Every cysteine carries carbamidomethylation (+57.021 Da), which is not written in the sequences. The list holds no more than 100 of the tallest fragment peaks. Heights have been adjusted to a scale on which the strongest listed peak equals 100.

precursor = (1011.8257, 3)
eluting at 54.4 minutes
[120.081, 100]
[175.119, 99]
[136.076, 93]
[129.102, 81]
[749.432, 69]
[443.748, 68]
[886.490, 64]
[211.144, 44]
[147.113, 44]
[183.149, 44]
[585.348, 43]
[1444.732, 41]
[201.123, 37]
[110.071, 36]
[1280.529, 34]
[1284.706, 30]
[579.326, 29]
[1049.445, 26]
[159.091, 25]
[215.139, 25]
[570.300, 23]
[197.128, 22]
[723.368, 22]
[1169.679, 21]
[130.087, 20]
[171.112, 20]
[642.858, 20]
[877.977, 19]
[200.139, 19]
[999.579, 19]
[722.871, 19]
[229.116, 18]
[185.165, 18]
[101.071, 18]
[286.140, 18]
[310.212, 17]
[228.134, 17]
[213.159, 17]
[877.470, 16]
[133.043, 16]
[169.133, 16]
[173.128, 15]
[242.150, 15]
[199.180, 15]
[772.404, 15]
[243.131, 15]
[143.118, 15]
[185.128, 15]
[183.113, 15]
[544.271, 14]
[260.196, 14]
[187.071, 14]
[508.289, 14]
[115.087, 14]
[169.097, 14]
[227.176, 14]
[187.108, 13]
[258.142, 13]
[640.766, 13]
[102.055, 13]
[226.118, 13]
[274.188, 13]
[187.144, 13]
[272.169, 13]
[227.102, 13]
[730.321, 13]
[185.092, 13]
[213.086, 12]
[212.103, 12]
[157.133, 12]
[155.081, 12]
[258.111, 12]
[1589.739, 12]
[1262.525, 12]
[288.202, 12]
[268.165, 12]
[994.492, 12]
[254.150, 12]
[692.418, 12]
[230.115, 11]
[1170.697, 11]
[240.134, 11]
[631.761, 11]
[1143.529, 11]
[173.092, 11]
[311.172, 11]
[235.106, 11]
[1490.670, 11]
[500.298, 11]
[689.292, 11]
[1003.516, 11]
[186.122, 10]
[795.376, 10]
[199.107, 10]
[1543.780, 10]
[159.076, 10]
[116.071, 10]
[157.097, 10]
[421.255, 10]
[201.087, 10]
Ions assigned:
175.119,y(1)
274.188,y(2)
421.255,y(3)
508.289,y(4)
579.326,y(5)
692.418,y(6)
749.432,y(7)
886.490,y(8)
443.748,y(8)++
999.579,y(9)
1169.679,y(11)
585.348,y(11)++
1284.706,y(12)
642.858,y(12)++
1444.732,y(13)
722.871,y(13)++
772.404,y(14)++
877.470,y(16)++
570.300,b(6)
730.321,b(7)
1049.445,b(10)
1280.529,b(13)
640.766,b(13)++
689.292,b(14)++
1490.670,b(15)
1589.739,b(16)
795.376,b(16)++
1262.525,b(13)-H2O
631.761,b(13)-H2O++
129.102,internal GV-CO
143.118,internal GL-CO
157.097,internal GV
157.133,internal IA-CO
159.076,internal AS
171.112,internal GL
173.092,internal Q(deam)A-CO
183.149,internal PL-CO
185.092,internal SP
185.128,internal IA
185.165,internal LV-CO
199.180,internal LI-CO
201.087,internal Q(deam)A
211.144,internal PL
213.159,internal LV
227.176,internal LI
228.134,internal AGV
235.106,internal SF
242.150,internal GIA
286.140,internal N(deam)GL
310.212,internal PLV
110.071,immonium H
120.081,immonium F
133.043,immonium C(cam)
723.368,y(13)++ isotope
877.977,y(16)++ isotope
Putative IDs:
* GRQ(deam)AGVCFGDSGSPLVCN(deam)GLIHGIASFVR [high]
Calculated mass: 3032.4597 Da | Explained intensity: 65% | Bond coverage: 18 of 28 | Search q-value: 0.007 | Protein match: Neutrophil elastase (ELANE, P08246) | Residues whose order the peaks leave open: G1-V6, F8-D10, S11-S13, G19-L20

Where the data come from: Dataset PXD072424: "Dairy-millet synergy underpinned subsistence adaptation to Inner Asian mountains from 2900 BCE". Species sampled: Homo sapiens. The sample: material: dental calculus; extract: EDTA demineralization, FASP tryptic digest. Protease used: trypsin. Instrument: Q Exactive HF.